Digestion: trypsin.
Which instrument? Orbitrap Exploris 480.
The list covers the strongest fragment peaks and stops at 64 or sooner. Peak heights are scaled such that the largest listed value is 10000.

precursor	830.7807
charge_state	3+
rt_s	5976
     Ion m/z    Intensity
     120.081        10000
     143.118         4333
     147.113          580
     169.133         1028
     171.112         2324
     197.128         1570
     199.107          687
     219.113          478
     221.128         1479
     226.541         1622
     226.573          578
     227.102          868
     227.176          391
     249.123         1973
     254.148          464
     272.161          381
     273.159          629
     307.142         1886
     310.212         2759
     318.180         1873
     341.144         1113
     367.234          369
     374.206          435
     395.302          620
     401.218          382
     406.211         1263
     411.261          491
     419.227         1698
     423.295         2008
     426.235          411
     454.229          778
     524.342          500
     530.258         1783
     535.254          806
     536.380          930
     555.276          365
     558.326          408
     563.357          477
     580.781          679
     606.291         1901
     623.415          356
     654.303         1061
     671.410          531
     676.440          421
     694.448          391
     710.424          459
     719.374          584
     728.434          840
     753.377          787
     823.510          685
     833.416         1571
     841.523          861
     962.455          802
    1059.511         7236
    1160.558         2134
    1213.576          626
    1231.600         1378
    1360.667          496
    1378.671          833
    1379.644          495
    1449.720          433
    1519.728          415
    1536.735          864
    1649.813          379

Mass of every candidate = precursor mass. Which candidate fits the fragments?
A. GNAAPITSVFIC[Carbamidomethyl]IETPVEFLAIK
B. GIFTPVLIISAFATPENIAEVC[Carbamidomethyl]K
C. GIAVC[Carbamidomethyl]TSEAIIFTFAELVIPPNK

B fits best. The b and y ions that match come to 2 for A, 21 for B and 2 for C.

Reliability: almost certain, 99%
Interpreted peaks:
- 120.081: imm. F
- 1059.511: y9
- 143.118: a2
- 310.212: internal-PVL
- 171.112: b2
- 1160.558: y10
- 423.295: internal-PVLI
- 249.123: internal-FT
- 606.291: y5
- 307.142: y2
- 318.180: b3
- 530.258: y9++
- 419.227: b4
- 833.416: y7
- 197.128: internal-PV
- 221.128: internal-FT-CO
- 1231.600: y11
- 406.211: y3
- 341.144: internal-PEN
- 654.303: internal-PENIAE
- 169.133: internal-PV-CO
- 536.380: internal-PVLII
- 227.102: internal-PE
- 1536.735: y14
- 841.523: b8
- 728.434: b7
- 1378.671: y12
- 535.254: y4
- 962.455: y8
- 454.229: internal-PENI
- 199.107: internal-TP
- 823.510: b8-H2O
- 580.781: y10++
- 1213.576: y11-H2O
- 719.374: y6
- 147.113: y1
- 1360.667: y12-H2O
- 411.261: internal-TPVL
- 219.113: internal-AF
- 254.148: internal-ISA-H2O
- 710.424: b7-H2O
- 227.176: internal-LI
- 401.218: b4-H2O
- 272.161: internal-ISA
- 1649.813: y15
- 623.415: internal-PVLIIS